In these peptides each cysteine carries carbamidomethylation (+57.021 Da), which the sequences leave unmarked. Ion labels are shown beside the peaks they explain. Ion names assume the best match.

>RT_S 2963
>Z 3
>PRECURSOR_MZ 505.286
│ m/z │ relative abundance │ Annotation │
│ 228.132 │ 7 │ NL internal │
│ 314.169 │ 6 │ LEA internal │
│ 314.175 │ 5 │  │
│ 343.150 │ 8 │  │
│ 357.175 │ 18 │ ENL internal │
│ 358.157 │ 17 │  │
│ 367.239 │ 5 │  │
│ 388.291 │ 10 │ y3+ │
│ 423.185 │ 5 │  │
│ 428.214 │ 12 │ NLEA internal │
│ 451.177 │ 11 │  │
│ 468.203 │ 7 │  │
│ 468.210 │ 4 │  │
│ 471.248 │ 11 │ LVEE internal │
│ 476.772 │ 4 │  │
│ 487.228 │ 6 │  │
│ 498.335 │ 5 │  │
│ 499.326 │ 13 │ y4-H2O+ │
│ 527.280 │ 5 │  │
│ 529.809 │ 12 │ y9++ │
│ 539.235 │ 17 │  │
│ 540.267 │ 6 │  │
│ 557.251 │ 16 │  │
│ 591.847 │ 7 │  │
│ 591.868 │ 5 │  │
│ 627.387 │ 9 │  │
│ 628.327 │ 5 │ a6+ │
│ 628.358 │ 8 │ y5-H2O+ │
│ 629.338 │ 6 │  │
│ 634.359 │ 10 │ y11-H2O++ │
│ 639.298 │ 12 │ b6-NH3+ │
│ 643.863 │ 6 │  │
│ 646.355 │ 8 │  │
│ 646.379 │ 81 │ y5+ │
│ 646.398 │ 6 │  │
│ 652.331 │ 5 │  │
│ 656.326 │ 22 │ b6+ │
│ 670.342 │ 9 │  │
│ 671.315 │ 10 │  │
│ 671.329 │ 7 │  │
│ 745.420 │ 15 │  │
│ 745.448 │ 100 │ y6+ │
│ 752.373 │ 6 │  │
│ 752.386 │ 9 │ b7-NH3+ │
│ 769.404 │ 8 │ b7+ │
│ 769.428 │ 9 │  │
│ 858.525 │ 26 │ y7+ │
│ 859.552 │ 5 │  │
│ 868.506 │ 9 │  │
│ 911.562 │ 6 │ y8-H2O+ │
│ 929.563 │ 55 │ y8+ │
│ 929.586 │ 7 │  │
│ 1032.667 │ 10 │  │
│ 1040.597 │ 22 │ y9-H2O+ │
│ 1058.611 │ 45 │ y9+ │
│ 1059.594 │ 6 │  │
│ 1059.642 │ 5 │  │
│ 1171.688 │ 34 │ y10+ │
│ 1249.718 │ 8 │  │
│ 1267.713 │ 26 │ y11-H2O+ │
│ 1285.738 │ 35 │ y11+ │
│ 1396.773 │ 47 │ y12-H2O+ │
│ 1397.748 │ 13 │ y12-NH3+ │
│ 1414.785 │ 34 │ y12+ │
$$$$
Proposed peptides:
- VENLEALVEELKK | 99%
Calculated monoisotopic mass: 1512.8399 Da | Intensity explained: 71% | Bond coverage: 9 of 12 | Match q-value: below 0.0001 | Order not fixed by the main ion series: L11-K13

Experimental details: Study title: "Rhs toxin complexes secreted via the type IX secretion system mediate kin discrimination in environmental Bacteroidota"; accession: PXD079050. The specimen is from Chryseobacterium nematophagum. Experimental condition: material: culture supernatant (secreted proteins); genotype: wild type; time: overnight culture; extract: TCA precipitation. Digestion of the proteins employed trypsin. Instrument for these spectra: timsTOF HT.